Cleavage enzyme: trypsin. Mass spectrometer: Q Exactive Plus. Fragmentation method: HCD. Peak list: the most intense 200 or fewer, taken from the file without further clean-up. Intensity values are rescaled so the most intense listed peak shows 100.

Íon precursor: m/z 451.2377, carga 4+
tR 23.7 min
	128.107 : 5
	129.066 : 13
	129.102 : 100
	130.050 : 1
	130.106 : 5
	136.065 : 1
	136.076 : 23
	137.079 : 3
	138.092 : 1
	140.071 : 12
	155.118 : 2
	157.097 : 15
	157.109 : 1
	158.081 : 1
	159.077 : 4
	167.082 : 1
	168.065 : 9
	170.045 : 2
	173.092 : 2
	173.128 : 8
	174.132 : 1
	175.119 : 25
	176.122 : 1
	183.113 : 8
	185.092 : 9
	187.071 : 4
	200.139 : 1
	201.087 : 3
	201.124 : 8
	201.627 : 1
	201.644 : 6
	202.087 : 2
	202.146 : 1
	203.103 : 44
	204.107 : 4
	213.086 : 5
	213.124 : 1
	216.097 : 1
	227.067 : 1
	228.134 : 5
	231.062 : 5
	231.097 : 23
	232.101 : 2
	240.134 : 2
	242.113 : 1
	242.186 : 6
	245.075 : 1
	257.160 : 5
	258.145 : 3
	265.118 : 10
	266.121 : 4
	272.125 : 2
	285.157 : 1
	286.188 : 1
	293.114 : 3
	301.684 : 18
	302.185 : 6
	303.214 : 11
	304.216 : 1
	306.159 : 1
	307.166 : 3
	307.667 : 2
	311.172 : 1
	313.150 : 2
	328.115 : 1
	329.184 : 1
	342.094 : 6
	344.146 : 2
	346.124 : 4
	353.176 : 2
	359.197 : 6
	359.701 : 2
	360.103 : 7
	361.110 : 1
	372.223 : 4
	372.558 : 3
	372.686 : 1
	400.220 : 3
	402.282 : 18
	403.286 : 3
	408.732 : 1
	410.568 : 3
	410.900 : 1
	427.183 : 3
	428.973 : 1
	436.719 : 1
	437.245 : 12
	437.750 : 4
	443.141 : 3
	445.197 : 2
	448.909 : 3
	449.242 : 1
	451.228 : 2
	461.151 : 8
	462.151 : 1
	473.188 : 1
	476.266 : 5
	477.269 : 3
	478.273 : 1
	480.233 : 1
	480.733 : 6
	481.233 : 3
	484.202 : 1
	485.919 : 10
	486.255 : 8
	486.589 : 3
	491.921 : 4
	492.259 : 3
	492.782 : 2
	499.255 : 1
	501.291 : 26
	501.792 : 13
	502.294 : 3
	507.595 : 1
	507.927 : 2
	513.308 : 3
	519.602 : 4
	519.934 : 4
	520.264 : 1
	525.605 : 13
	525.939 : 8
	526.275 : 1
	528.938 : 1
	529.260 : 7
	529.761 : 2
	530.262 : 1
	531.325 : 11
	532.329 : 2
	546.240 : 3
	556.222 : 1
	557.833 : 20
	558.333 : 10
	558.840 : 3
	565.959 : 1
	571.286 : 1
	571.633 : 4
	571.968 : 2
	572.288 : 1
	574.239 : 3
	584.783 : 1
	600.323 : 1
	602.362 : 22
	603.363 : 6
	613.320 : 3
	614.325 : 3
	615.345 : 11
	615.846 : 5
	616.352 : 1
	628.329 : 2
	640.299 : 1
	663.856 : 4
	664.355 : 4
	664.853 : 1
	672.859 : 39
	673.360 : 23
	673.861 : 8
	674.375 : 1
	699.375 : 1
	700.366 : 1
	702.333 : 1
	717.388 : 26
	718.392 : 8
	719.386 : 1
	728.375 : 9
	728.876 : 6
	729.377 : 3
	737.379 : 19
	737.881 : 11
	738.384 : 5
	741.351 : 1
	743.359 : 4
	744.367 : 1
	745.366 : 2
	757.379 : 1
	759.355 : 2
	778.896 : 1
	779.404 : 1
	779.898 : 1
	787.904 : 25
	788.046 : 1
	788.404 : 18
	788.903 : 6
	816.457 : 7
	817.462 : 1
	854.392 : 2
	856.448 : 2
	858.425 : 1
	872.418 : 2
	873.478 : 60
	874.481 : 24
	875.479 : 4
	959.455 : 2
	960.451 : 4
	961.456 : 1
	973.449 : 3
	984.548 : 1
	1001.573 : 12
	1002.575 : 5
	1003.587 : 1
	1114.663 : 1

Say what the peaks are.
129.066  b2+
129.102  int(GV-CO)
130.106  int(GV-CO) iso1
157.097  int(GV)
157.109  y1-H2O+
159.077  int(DA-CO)
173.092  int(AE-CO)
173.128  int(VT-CO)
174.132  int(VT-CO) iso1
175.119  y1+
176.122  y1+ iso1
183.113  int(VT-H2O)
187.071  int(DA)
200.139  a3+
201.087  int(AE)
201.124  int(VT)
201.644  y3++
202.146  y3++ iso1
203.103  int(TE-CO)
204.107  int(TE-CO) iso1
213.086  int(TE-H2O)
227.067  int(ED-H2O)
228.134  b3+
231.062  int(DD)
231.097  int(TE)
232.101  int(TE) iso1
240.134  int(GVT-H2O)
242.186  int(LK)
245.075  int(ED)
257.160  y4-H2O++
258.145  int(GVT)
272.125  int(GVD)
286.188  y2-NH3+
301.684  y5++
302.185  y5++ iso1
303.214  y2+
304.216  y2+ iso1
311.172  b4-H2O+
328.115  int(TED-H2O)
329.184  b4+
342.094  int(EDD-H2O)
344.146  int(DDL)
346.124  int(TED)
359.197  y6++
359.701  y6++ iso1
360.103  int(EDD)
361.110  int(EDD) iso1
372.223  y10+++
372.558  y10+++ iso1
400.220  y7-NH3++
402.282  y3+
403.286  y3+ iso1
408.732  y7++
410.568  y11+++
410.900  y11+++ iso1
437.245  y8++
437.750  y8++ iso1
448.909  y12+++
449.242  y12+++ iso1
461.151  int(TEDD)
462.151  int(TEDD) iso1
473.188  int(EDDL)
491.921  y13+++
492.259  y13+++ iso1
501.291  y9++
501.792  y9++ iso1
502.294  y9++ iso2
525.605  y14+++
525.939  y14+++ iso1
526.275  y14+++ iso2
531.325  y4+
532.329  y4+ iso1
557.833  y10++
558.333  y10++ iso1
602.362  y5+
603.363  y5+ iso1
615.345  y11++
615.846  y11++ iso1
616.352  y11++ iso2
663.856  y12-H2O++
664.355  y12-H2O++ iso1
664.853  y12-H2O++ iso2
672.859  y12++
673.360  y12++ iso1
673.861  y12++ iso2
699.375  y6-H2O+
700.366  y6-NH3+
717.388  y6+
718.392  y6+ iso1
728.375  y13-H2O++
728.876  y13-H2O++ iso1
729.377  y13-H2O++ iso2
737.379  y13++
737.881  y13++ iso1
738.384  y13++ iso2
778.896  y14-H2O++
779.404  y14-H2O++ iso1
787.904  y14++
788.404  y14++ iso1
788.903  y14++ iso2
816.457  y7+
817.462  y7+ iso1
856.448  y8-NH3+
873.478  y8+
874.481  y8+ iso1
875.479  y8+ iso2
984.548  y9-NH3+
1001.573  y9+
1002.575  y9+ iso1
1003.587  y9+ iso2
1114.663  y10+

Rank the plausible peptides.
* AGVTEDDLKGVDAEVKR: 99%